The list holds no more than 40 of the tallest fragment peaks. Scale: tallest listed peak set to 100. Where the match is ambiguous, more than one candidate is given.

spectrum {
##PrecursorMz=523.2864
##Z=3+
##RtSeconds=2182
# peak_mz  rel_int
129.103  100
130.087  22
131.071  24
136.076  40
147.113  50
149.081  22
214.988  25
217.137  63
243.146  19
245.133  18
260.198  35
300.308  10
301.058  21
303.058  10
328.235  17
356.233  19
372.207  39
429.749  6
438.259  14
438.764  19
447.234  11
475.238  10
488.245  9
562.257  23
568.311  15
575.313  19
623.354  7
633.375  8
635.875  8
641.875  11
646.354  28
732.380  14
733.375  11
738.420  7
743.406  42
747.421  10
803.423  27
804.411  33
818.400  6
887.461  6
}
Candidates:
1. NKLPDIGSPATNNVK | 99%
Modifications: none
Chemical formula: C67H114N20O23
Calculated monoisotopic mass: 1566.8366 Da
Precursor mass error: +0.5 ppm
Backbone bonds with an ion: 9 of 14
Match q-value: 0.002
Protein: Deoxyribodipyrimidine photo-lyase (PF3D7_0513600, Q8I0W8)
Residues: 503-517
Protein's organism: Plasmodium falciparum
Measured neutral mass: 1566.837 Da
Order taken from the database: N1-K2, P4-D5, T11-V14
Peak identities:
129.103: y1-H2O
130.087: y1-NH3
147.113: y1
243.146: b2
328.235: a3
356.233: b3
372.207: y7++
568.311: b5
575.313: y5
646.354: y6
738.420: b7
743.406: y7
887.461: y9

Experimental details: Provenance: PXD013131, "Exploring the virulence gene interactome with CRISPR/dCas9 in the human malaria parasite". The sample was sourced from Plasmodium falciparum 3D7. Sample details: strain: 3D7. Cleaved with trypsin. The peptide ions were fragmented by HCD; the mass spectrometer was Q Exactive HF-X.